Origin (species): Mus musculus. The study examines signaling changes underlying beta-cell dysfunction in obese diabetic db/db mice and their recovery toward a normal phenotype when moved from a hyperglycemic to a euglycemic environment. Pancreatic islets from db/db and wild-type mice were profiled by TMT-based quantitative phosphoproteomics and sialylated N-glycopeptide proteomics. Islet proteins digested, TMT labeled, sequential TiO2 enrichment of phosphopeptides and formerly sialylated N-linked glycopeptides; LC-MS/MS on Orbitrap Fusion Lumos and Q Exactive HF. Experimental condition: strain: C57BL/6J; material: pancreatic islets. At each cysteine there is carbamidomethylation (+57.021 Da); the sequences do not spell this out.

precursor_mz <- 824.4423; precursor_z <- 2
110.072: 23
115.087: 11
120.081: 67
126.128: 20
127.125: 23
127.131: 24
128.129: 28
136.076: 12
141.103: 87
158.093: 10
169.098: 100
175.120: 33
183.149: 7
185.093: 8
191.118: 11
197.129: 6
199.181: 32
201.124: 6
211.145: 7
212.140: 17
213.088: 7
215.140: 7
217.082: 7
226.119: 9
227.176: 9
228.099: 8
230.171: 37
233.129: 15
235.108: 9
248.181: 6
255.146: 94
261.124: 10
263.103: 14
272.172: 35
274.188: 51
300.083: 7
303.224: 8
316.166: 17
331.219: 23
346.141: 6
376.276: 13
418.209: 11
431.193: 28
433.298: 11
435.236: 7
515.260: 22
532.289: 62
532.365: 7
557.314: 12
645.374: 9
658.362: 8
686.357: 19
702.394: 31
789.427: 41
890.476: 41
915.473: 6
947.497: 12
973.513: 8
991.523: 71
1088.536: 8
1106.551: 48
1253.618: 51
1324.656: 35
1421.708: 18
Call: LLPAFN(+0.98)TTSGLPYPR (99%)
Mods: deamidation on N6
Formula: C77H118N18O22
Calculated mass: 1646.8668 Da
Mass error: +2.0 ppm
Cleavages seen: 13 of 14
Protein match: ER degradation-enhancing alpha-mannosidase-like protein 3 (Edem3, Q2HXL6)
Location: 191-205
Species: Mus musculus
Observed mass: 1646.870 Da
Order not fixed by the main ion series: none
Peak labels: 169.098: PA internal | 255.146: y2-NH3 | 141.103: PA-CO internal | 991.523: y9 | 120.081: immonium F | 532.289: y4 | 1253.618: y11 | 1106.551: y10 | 890.476: y8 | 789.427: y7 | 1324.656: y12 | 272.172: y2 | 175.120: y1 | 199.181: a2 | 702.394: y6 | 431.193: PAFN(+0.98) internal | 515.260: y4-NH3 | 1421.708: y13 | 316.166: PAF internal | 233.129: PY-CO internal | 263.103: FN(+0.98) internal | 136.076: immonium Y | 418.209: y3-NH3 | 158.093: y1-NH3 | 261.124: PY internal | 645.374: y5 | 227.176: b2 | 235.108: FN(+0.98)-CO internal | 973.513: y9-H2O | 1088.536: y10-H2O | 435.236: y3 | 183.149: LP-CO internal | 211.145: LP internal | 217.082: N(+0.98)T internal